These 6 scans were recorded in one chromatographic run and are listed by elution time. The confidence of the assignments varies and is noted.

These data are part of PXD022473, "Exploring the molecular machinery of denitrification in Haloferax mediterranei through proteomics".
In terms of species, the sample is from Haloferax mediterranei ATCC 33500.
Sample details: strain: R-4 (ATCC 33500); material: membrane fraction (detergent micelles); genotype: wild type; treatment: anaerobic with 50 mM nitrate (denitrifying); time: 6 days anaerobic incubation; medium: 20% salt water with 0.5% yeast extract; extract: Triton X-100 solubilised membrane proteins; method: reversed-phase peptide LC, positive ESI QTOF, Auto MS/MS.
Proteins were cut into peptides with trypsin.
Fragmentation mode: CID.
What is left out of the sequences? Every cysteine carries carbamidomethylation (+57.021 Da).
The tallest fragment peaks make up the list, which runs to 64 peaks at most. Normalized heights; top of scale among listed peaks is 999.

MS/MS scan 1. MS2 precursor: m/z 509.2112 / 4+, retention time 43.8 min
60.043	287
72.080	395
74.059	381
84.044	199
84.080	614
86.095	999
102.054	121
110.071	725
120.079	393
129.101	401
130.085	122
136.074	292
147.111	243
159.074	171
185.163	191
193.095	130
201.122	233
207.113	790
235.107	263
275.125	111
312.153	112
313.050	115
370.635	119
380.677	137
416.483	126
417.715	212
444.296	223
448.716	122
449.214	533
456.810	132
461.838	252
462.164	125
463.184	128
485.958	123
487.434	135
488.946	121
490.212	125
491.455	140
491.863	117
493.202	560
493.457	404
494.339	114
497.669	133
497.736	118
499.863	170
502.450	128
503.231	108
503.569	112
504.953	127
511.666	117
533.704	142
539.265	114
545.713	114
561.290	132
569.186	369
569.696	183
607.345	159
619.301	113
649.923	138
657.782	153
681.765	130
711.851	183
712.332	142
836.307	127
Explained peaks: none made
Suggested sequence: no peptide assigned
Precursor neutral mass: 2032.816 Da

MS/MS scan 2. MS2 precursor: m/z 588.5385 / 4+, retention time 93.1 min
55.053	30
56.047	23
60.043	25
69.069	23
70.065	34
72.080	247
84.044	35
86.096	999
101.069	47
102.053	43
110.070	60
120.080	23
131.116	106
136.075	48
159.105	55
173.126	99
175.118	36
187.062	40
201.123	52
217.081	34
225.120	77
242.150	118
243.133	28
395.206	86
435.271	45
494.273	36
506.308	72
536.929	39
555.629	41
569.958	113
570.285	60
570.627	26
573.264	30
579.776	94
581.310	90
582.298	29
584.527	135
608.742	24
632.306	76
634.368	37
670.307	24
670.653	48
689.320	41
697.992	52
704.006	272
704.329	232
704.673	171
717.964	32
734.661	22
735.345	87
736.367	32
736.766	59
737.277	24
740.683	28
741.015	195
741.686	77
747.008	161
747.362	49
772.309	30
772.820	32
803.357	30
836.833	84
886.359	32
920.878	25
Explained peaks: y1 +R 175.118 | y3 +LF 435.271 | y4 +A 506.308 | y5 +Q 634.368 | y13^2 736.367 | y14^3 +H 536.929 | y15^3 +V 569.958 | y18^3 +DAD 670.307 | y19^3 +T 704.006 | b2 +IQ 242.150 | b2-17 225.120 | internal-IS 201.123 | internal-TD 217.081 | imm(V) 72.080 | imm(Q-17) 84.044 | imm(L/I) 86.096 | imm(H) 110.070 | imm(F) 120.080
Suggested sequence: IQTDADVHGDTISVNLQALFR with a calcium ion in place of two protons (+37.947 Da) (unlocalised) - 0.40; other - 0.60
Precursor neutral mass: 2350.125 Da

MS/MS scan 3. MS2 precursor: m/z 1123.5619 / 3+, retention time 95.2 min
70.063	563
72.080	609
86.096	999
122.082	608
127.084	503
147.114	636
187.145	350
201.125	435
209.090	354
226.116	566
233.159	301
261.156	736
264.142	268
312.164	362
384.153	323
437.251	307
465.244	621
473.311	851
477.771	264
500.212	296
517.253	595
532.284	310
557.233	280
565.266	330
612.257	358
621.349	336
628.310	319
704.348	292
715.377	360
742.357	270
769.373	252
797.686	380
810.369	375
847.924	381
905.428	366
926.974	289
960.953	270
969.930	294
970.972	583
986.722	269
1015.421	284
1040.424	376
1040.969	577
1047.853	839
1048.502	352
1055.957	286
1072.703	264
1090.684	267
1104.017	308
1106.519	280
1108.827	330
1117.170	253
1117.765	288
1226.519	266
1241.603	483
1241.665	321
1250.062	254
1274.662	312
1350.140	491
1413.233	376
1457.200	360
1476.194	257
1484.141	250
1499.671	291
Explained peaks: y1 +K 147.114 | y2 +N 261.156 | y4 +VL 473.311 | y11^2 621.349 | b4 465.244 | b5 +Y 628.310 | b6 +N 742.357 | b9^2 +PGH 517.253 | b10-17^2 565.266 | b20-18^2 1104.017 | a2 201.125 | a4 437.251 | internal-PTGDW 557.233 | imm(P) 70.063 | imm(V) 72.080 | imm(L/I) 86.096
Suggested sequence: IDVHYNPGHIQAIQAMSTEPTGDWLVVLNK + a sodium ion in place of a proton (+21.982 Da) (site open) - 0.40; other - 0.60
Precursor neutral mass: 3367.664 Da

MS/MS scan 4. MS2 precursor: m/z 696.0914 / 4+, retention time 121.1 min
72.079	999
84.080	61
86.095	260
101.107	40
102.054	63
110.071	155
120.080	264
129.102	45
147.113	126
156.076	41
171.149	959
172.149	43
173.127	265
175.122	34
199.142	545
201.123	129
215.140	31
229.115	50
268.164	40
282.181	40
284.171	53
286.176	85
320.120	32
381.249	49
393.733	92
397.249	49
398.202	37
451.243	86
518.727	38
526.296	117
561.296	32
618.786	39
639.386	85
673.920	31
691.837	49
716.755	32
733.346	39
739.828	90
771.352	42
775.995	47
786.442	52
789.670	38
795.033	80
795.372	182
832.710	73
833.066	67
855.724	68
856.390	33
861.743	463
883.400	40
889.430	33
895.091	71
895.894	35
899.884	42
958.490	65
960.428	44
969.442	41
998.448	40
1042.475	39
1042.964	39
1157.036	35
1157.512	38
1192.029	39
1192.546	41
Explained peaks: y1 +K 147.113 | y2 +H 284.171 | y3 +L 397.249 | y4 +E 526.296 | y5 +I 639.386 | y6 +F 786.442 | y6^2 393.733 | y7^2 +D 451.243 | y8 +G 958.490 | y17^2 1042.475 | y19^3 +DI 771.352 | y20^2 +A 1192.029 | y20^3 795.033 | y22^3 +SL 861.743 | b2 +VV 199.142 | b3 +S 286.176 | b18^2 998.448 | y1-18 129.102 | y16-17^2 960.428 | b3-18 268.164 | b4-18 381.249 | a2 171.149 | precursor-17^4 691.837 | internal-SL-28 173.127 | internal-SL 201.123 | imm(V) 72.079 | imm(K-17) 84.080 | imm(L/I) 86.095 | imm(K) 101.107 | imm(E) 102.054 | imm(H) 110.071 | imm(F) 120.080 | y20^3 M+1 795.372
Suggested sequence: VVSLADIFEHVEGEEFGDFIELHK with a sodium ion in place of a proton (+21.982 Da) (unlocalised) - 0.90
Organism: Haloferax mediterranei
Precursor neutral mass: 2780.336 Da

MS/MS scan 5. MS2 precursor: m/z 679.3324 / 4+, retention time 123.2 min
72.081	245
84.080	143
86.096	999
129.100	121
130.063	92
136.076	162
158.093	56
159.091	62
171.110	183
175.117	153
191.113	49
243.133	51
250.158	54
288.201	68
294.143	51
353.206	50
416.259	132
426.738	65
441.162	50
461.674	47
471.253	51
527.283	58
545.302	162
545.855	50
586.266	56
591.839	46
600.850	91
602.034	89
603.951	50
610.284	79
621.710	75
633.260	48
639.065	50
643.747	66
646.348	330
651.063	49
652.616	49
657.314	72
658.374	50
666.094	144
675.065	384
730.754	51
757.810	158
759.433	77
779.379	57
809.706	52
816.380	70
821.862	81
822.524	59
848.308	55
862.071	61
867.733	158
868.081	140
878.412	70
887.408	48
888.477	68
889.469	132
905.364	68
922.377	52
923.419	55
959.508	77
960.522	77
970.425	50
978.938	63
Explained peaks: y1 +R 175.117 | y2 +L 288.201 | y3 +Q 416.259 | y4 +E 545.302 | y5 +T 646.348 | y6 +I 759.433 | y7 +E 888.477 | y8 +A 959.508 | y10^2 +LK 600.850 | y11^2 +D 658.374 | y22^3 867.733 | b2 +IG 171.110 | b5 +VQE 527.283 | b15^2 878.412 | y1-17 158.093 | y8-18^2 471.253 | y10-18^2 591.839 | precursor-17^4 675.065 | internal-IE 243.133 | imm(V) 72.081 | imm(K-17) 84.080 | imm(L/I) 86.096 | imm(Y) 136.076 | imm(W) 159.091
Suggested sequence: IGVQEDWGAYIEDLKAEITEQLR + a calcium ion in place of two protons (+37.947 Da) (site open) - 0.90
Organism: Haloferax mediterranei
Precursor neutral mass: 2713.300 Da

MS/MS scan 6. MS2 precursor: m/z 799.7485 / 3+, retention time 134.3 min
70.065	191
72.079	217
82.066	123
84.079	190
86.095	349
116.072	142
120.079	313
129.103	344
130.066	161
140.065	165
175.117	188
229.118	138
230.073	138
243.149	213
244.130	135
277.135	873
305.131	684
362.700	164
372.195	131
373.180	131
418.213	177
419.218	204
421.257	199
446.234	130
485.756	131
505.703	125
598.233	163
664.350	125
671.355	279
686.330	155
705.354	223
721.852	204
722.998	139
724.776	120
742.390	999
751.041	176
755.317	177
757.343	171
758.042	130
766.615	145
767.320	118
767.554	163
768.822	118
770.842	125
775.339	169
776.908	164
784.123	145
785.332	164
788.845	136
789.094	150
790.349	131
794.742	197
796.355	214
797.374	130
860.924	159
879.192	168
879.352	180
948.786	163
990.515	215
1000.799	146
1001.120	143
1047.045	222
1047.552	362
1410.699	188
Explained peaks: y1 +R 175.117 | y3 +VF 421.257 | y5 +SY 671.355 | y6 +A 742.390 | y12^2 705.354 | y17^2 990.515 | y18^2 +L 1047.045 | b2 +(+26)-FM 305.131 | b3 +L 418.213 | b11^2 664.350 | b12^2 +D 721.852 | b8-18^2 485.756 | a2 277.135 | internal-LD 229.118 | internal-DK 244.130 | imm(P) 70.065 | imm(V) 72.079 | imm(K-17) 84.079 | imm(L/I) 86.095 | imm(F) 120.079 | y18^2 M+1 1047.552
Suggested sequence: (+26)-FMLVDDKLPELDNVASYVFR - 0.35; other - 0.65
Precursor neutral mass: 2396.224 Da